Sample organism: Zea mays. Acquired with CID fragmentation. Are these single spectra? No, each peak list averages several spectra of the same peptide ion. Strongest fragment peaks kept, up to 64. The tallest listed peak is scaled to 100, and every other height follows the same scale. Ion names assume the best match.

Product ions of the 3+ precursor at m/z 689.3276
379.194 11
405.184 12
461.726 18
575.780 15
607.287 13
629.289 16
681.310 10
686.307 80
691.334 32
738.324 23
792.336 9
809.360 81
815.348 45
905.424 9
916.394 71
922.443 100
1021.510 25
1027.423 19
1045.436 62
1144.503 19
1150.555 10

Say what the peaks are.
{"379.194": "y3", "629.289": "y5", "686.307": "y6", "815.348": "y7", "916.394": "y8", "1045.436": "y9", "1144.503": "y10", "607.287": "b5", "738.324": "b6", "809.360": "b7", "405.184": "b7²⁺", "922.443": "b8", "461.726": "b8²⁺", "1021.510": "b9", "1150.555": "b10", "575.780": "b10²⁺", "1027.423": "y9-H2O", "792.336": "b7-NH3", "905.424": "b8-NH3"}

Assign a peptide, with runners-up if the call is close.
* IQNHNMALVETEGSYTMK | almost certain

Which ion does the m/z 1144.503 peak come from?
The ion at m/z 1144.503 is y10, corresponding to the last 10 residues (VETEGSYTMK), charge 1+.

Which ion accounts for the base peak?
The ion observed at m/z 922.443 is b8. It represents the first 8 residues (IQNHNMAL), charge 1+.

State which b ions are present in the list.
b5, b6, b7, b8, b9 and b10.